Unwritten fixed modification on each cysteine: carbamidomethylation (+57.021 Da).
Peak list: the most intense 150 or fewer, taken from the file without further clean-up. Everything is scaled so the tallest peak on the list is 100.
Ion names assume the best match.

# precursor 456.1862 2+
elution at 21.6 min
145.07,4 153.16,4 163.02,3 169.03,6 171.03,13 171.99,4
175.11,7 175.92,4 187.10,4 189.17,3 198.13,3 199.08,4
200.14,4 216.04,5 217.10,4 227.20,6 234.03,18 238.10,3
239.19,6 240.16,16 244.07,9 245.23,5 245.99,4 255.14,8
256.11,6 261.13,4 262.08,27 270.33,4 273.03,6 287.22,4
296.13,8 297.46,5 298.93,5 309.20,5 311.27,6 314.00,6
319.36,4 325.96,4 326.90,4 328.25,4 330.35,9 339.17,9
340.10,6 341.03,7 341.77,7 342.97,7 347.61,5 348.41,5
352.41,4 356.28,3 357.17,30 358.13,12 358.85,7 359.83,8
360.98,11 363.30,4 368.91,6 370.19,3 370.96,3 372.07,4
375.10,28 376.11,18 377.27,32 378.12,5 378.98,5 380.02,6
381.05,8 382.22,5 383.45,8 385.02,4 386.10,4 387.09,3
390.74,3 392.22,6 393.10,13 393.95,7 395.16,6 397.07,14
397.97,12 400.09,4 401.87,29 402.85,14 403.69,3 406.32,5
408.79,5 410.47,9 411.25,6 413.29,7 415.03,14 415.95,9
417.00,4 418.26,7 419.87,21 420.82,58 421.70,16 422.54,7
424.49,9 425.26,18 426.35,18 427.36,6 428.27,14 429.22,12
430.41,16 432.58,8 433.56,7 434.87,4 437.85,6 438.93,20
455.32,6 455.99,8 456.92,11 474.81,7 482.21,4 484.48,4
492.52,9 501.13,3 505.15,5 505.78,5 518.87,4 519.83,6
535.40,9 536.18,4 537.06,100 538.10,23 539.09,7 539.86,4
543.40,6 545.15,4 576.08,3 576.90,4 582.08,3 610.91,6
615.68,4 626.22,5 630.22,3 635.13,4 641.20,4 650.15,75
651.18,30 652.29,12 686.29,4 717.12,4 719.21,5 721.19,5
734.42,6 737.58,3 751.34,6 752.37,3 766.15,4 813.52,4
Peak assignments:
mz,ion
175.11,y1 +R
377.27,y3 +SD
537.06,y4 +C
650.15,y5 +L
262.08,b2 +CT
375.10,b3 +L
244.07,b2-H2O
357.17,b3-H2O
234.03,a2
378.12,y3+i
538.10,y4+i
651.18,y5+i
Suggested sequence: CTLCSDR
Confidence: 0.95
Molecular formula: C33H58N12O14S2; Precursor mass error: -6.4 ppm; Matched intensity: 28%; Bonds covered: 4 of 6; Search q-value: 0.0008; Protein: Formate dehydrogenase iron-sulfur subunit (fdoH, Q88QK1); Organism: Pseudomonas putida; Order taken from the database: C1-T2, S5-D6

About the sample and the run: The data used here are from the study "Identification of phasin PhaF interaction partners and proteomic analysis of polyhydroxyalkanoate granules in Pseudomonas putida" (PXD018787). The biological material was derived from Pseudomonas putida KT2440. Experimental condition: strain: KT2440; material: PHA granules; medium: M63 nitrogen-limited minimal medium with 15 mM sodium octanoate; time: 24 hours; extract: glycerol gradient granule isolation. The protease used was trypsin. How were the spectra acquired? On LTQ Orbitrap Velos, using CID. Fragment masses are of low resolution, good to about 0.5 m/z.